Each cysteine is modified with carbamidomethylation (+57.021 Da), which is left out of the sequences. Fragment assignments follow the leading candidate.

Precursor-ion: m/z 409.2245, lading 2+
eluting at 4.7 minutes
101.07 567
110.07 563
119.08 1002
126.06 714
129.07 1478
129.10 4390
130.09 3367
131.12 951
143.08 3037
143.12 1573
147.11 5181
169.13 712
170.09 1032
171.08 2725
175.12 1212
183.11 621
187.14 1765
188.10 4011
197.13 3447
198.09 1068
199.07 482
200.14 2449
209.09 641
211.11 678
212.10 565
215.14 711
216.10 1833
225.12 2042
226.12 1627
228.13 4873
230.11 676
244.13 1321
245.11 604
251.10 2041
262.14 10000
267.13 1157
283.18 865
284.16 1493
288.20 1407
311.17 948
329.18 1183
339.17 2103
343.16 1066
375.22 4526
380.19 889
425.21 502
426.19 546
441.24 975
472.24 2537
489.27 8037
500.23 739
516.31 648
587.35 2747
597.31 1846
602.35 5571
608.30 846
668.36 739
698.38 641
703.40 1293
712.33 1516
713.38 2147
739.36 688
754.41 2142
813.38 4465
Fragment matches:
129.10: y1-H2O
130.09: y1-NH3
147.11: y1
187.14: TL-CO internal
188.10: a2
197.13: TL-H2O internal
198.09: b2-H2O
199.07: b2-NH3
200.14: LN-CO internal
215.14: TL internal
216.10: b2
228.13: LN internal
244.13: y2-H2O
245.11: y2-NH3
262.14: y2
311.17: b3-H2O
329.18: b3
343.16: NID internal
375.22: y3
425.21: b4-H2O
426.19: b4-NH3
472.24: y4-NH3
489.27: y4
602.35: y5
703.40: y6
Possible peptides:
1. NTLNIDK 0.99
Modifications: none; Chemical formula: C34H60N10O13; Theoretical neutral mass: 816.4341 Da; Error: +0.4 ppm; Matched intensity: 58%; Precursor neutral mass: 816.434 Da

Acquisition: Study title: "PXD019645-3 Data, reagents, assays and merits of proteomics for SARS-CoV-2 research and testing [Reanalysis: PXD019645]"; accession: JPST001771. Recorded for this sample: material: cells. Peptides were produced with trypsin as the protease. Instrument of acquisition: Orbitrap Fusion Lumos.